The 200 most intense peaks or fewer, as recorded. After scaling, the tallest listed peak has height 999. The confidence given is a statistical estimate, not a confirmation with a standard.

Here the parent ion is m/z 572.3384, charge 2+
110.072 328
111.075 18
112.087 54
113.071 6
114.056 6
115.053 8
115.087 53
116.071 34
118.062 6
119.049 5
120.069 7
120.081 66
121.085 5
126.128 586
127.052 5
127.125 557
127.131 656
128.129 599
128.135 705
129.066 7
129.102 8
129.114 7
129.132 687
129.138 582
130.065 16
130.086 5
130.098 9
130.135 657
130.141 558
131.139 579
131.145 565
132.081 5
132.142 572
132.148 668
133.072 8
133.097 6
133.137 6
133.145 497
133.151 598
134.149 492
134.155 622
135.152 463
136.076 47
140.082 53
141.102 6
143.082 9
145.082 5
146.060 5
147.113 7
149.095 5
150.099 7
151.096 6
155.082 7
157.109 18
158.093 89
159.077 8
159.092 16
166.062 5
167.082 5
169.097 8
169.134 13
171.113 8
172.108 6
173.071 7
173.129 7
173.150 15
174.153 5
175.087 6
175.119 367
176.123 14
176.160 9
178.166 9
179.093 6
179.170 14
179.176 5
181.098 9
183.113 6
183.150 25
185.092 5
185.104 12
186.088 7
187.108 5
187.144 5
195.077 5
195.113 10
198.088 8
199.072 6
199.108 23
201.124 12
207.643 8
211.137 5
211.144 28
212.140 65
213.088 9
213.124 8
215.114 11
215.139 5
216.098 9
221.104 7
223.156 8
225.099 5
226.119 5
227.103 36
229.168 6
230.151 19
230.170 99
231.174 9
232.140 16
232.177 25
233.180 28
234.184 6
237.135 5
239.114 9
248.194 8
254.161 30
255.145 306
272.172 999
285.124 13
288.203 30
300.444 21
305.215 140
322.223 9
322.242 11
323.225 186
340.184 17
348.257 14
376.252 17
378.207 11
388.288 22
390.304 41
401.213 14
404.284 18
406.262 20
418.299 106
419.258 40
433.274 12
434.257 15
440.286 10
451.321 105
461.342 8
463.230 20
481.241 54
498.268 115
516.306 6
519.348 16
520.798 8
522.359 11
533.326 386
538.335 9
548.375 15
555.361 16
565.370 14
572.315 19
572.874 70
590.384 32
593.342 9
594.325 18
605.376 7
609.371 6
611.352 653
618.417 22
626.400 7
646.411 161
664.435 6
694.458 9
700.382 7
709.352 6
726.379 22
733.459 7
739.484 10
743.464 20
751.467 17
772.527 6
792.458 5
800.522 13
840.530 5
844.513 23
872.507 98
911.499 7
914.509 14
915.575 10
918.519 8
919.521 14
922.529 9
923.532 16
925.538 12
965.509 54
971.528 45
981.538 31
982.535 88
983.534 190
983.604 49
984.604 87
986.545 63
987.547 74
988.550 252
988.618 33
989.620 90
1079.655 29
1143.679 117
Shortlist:
- [TMTpro]-LDIPEPR, probability 85%
- [TMTpro]-IDIPEPR, probability 15%
The I/L forms fit the peaks equally well.
Mass error: +0.2 ppm; Share of listed intensity explained: 81%; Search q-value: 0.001; Residues whose order the peaks leave open: none
Peak assignments, assuming the first: 112.087 (immonium R-NH3), 126.128 (reporter), 127.125 (reporter), 127.131 (reporter), 128.129 (reporter), 128.135 (reporter), 129.114 (immonium R), 129.132 (reporter), 129.138 (reporter), 130.135 (reporter), 130.141 (reporter), 131.139 (reporter), 131.145 (reporter), 132.142 (reporter), 132.148 (reporter), 133.137 (reporter), 133.145 (reporter), 133.151 (reporter), 134.149 (reporter), 134.155 (reporter), 135.152 (reporter), 157.109 (y1-H2O), 158.093 (y1-NH3), 175.119 (y1), 176.123 (y1 iso1), 183.150 (IP-CO internal), 199.108 (PE-CO internal), 211.144 (IP internal), 227.103 (PE internal), 254.161 (y2-H2O), 255.145 (y2-NH3), 272.172 (y2), 305.215 (cleaved tag), 340.184 (IPE internal), 390.304 (a1), 401.213 (y3), 418.299 (b1), 481.241 (y4-NH3), 498.268 (y4), 533.326 (b2), 593.342 (y5-H2O), 594.325 (y5-NH3), 611.352 (y5), 618.417 (a3), 646.411 (b3), 709.352 (y6-NH3), 726.379 (y6), 743.464 (b4), 844.513 (a5), 872.507 (b5), 1143.679 (precursor)

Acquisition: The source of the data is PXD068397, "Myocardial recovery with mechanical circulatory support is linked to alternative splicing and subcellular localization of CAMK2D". The sample was prepared from Homo sapiens. The digestion used trypsin. These spectra were measured on Q Exactive HF-X. Fragment m/z values are singly charged equivalents where a charge could be assigned, and as recorded otherwise.